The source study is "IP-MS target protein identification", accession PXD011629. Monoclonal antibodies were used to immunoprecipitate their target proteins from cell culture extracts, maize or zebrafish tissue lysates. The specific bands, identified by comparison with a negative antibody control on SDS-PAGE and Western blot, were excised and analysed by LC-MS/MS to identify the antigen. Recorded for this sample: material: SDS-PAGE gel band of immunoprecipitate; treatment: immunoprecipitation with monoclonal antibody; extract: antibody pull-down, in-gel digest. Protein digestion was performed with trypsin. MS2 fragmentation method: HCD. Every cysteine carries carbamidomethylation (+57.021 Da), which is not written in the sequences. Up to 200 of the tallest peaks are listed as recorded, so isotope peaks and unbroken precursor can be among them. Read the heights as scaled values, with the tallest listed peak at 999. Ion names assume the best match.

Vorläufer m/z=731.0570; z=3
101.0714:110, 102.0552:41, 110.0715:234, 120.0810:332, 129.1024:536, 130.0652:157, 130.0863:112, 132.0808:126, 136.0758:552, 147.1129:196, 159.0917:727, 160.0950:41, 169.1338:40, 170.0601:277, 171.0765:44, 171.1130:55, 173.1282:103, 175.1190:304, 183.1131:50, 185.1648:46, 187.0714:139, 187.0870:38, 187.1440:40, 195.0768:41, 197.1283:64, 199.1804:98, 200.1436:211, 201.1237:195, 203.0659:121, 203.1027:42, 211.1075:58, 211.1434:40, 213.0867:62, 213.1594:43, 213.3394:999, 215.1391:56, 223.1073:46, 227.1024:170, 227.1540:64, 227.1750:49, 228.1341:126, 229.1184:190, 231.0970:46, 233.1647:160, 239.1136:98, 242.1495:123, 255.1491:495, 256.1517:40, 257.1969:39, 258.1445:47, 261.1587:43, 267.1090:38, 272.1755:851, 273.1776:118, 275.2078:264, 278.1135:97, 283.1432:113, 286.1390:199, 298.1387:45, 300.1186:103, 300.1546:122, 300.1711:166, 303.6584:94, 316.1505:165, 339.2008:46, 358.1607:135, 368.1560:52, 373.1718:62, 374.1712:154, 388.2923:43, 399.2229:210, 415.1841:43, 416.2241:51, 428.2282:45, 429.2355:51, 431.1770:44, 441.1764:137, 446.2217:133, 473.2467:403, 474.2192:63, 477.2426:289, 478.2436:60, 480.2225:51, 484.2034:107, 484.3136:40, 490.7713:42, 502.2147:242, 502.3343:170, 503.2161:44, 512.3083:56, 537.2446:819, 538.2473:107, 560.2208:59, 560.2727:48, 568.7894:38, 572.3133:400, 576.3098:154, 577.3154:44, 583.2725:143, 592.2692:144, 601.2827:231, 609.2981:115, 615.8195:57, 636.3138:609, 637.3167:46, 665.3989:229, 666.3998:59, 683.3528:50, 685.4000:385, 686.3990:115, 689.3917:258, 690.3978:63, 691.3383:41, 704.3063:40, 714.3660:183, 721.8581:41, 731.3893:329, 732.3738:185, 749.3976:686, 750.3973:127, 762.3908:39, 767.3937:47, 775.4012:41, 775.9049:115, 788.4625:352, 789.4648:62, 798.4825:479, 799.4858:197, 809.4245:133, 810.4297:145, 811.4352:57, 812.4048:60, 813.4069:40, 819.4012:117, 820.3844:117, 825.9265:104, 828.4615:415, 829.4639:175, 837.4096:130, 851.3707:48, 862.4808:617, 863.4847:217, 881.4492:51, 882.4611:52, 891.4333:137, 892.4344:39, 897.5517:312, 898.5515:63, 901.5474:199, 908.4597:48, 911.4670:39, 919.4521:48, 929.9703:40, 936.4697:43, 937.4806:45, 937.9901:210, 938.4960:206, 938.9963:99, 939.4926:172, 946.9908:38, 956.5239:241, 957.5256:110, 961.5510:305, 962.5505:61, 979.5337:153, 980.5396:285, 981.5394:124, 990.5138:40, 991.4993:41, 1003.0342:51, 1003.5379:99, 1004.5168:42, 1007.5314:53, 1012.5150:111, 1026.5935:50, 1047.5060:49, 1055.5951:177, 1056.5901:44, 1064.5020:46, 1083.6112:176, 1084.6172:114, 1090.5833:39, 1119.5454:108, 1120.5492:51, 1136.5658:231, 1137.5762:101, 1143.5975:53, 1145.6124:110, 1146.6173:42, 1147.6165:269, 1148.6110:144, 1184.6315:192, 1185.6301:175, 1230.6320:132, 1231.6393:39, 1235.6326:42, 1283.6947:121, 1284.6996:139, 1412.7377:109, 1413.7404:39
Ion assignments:
* 147.1129 = y1 +K
* 275.2078 = y2 +K
* 388.2923 = y3 +I
* 502.3343 = y4 +N
* 665.3989 = y5 +Y
* 828.4615 = y6 +Y
* 956.5239 = y7 +Q
* 1055.5951 = y8 +V
* 1184.6315 = y9 +E
* 1283.6947 = y10 +V
* 1412.7377 = y11 +E
* 775.4012 = y12++ +H
* 825.9265 = y13++ +T
* 1003.0342 = y16++ +LQL
* 300.1711 = b2 +WL
* 428.2282 = b3 +Q
* 908.4597 = b7
* 1007.5314 = b8 +V
* 1136.5658 = b9 +E
* 568.7894 = b9++
* 1235.6326 = b10 +V
* 129.1024 = y1-H2O
* 130.0863 = y1-NH3
* 257.1969 = y2-H2O
* 937.9901 = y15-NH3++
* 762.3908 = b6-NH3
* 891.4333 = b7-NH3
* 446.2217 = b7-NH3++
* 990.5138 = b8-NH3
* 1119.5454 = b9-NH3
* 560.2727 = b9-NH3++
* 272.1755 = a2
* 979.5337 = a8
* 358.1607 = internal-EVE
* 368.1560 = internal-THE
* 441.1764 = internal-YYN
* 101.0714 = imm Q
* 102.0552 = imm E
* 110.0715 = imm H
* 136.0758 = imm Y
* 159.0917 = imm W
* 160.0950 = imm W isotope
* 273.1776 = a2 isotope
* 666.3998 = y5 isotope
* 829.4639 = y6 isotope
* 892.4344 = b7-NH3 isotope
* 938.4960 = y15-NH3++ isotope
* 938.9963 = y15-NH3++ 2nd isotope
* 939.4926 = y15-NH3++ 3rd isotope
* 957.5256 = y7 isotope
* 1003.5379 = y16++ isotope
* 1056.5901 = y8 isotope
* 1120.5492 = b9-NH3 isotope
* 1137.5762 = b9 isotope
* 1185.6301 = y9 isotope
* 1284.6996 = y10 isotope
* 1413.7404 = y11 isotope
Potential peptides:
1. WLQLTHEVEVQYYNIKK, very strong, 99%
Modifications: none | Elemental formula: C103H155N25O28 | Theoretical neutral mass: 2190.1473 Da | Mass error: +0.8 ppm | Share of listed intensity explained: 31% | Backbone bonds with an ion: 16 of 16 | Measured neutral mass: 2190.149 Da
Another precursor seems to contribute: SDIGEVILVGGM(ox)TR (2+, m/z 731.88): y1 175.1190, b2 203.0659, b3 316.1505, b4 373.1718, y4 480.2225, b5 502.2147, y5 537.2446, b6 601.2827, y6 636.3138, b7 714.3660, y7 749.3976, y8 862.4808, y9 961.5510, y11 1147.6165